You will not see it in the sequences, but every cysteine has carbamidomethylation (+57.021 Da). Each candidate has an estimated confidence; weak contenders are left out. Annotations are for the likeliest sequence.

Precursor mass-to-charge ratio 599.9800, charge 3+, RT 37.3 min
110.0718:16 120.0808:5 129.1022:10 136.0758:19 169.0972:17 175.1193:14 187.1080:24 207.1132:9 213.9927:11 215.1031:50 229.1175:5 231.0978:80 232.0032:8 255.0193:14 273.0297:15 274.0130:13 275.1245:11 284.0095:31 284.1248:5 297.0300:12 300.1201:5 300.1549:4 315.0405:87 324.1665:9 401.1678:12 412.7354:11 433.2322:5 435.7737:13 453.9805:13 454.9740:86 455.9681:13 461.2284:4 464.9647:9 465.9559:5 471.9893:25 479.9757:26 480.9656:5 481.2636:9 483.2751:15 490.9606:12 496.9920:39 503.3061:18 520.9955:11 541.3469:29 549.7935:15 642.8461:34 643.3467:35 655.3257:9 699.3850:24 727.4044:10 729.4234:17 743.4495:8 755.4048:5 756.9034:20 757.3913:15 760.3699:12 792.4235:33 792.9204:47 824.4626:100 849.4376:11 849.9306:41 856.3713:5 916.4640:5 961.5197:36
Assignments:
175.1193,y_1
541.3469,y_5
727.4044,y_7
824.4626,y_8
412.7354,y_8 2+
961.5197,y_9
481.2636,y_9 2+
549.7935,y_10 2+
642.8461,y_12 2+
699.3850,y_13 2+
756.9034,y_14 2+
792.4235,y_15 2+
849.9306,y_16 2+
215.1031,b_2
401.1678,b_4
187.1080,a_2
284.1248,internal PGE
300.1549,internal AN[Deamidated]I
324.1665,internal SVH
461.2284,internal SVHH
110.0718,H immonium
643.3467,y_12 2+ isotope
792.9204,y_15 2+ isotope
ID: VDAN[Deamidated]ISVHHPGEPLGVR
Confidence in the match: 99%
Modified residues: deamidation on N4
Precursor error: +0.7 ppm
Share of listed intensity explained: 44%
Organism: Homo sapiens
Observed mass: 1796.918 Da
Order not shown by the fragments: S6-V7, G11-E12, P13-V16

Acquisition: Sample organism: Homo sapiens. Digestion protease: trypsin. The spectra were recorded with HCD fragmentation.